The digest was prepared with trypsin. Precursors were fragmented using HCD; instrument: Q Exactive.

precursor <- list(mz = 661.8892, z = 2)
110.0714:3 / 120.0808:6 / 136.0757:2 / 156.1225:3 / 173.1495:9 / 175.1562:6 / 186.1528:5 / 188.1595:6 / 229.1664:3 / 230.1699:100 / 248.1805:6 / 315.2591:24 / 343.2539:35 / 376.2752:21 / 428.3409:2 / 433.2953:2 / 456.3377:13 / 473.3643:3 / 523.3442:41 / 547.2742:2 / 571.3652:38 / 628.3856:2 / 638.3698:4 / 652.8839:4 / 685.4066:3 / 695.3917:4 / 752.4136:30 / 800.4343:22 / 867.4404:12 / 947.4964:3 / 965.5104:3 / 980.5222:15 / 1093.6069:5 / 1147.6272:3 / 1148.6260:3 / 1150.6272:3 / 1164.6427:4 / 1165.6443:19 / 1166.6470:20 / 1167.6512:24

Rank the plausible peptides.
[+229.1629]-LLDGGDFK[+229.1629]
Probability correct: 99%

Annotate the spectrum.
376.2752,y1
523.3442,y2
638.3698,y3
695.3917,y4
752.4136,y5
867.4404,y6
980.5222,y7
343.2539,b1
456.3377,b2
571.3652,b3
628.3856,b4
685.4066,b5
800.4343,b6
947.4964,b7
315.2591,a1
428.3409,a2
652.8839,prec-H2O 2+
120.0808,immonium F
230.1699,cleaved tag

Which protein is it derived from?
Keratin 18a, tandem duplicate 1 (krt18a.1, I3JRH6), residues 404 to 411 (other genes whose proteins hold it: 1).

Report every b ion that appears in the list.
b1, b2, b3, b4, b5, b6 and b7.